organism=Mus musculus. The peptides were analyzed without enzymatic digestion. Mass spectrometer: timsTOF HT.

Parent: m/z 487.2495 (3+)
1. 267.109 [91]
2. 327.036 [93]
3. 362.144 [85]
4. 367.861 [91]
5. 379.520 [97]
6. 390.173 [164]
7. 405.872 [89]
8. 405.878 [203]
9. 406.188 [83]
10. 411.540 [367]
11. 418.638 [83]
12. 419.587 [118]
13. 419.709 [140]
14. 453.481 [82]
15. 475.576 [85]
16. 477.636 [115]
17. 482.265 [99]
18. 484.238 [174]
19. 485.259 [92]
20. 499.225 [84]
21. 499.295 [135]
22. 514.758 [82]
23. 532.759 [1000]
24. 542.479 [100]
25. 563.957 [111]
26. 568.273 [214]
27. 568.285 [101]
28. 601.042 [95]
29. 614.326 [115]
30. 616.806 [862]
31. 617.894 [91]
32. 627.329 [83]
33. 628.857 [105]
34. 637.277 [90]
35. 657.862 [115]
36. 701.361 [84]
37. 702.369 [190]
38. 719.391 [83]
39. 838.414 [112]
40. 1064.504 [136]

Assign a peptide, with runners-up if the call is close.
GGLPAPEHSDNPLR (very high, 99%)

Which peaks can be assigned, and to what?
int EH (267.109); y11^3+ (411.540); y7^2+ (419.709); y4-NH3 (482.265); y8^2+ (484.238); y4 (499.295); y9^2+ (532.759); y10^2+ (568.273); y5 (614.326); y11^2+ (616.806); y6 (701.361); y7 (838.414); y9 (1064.504)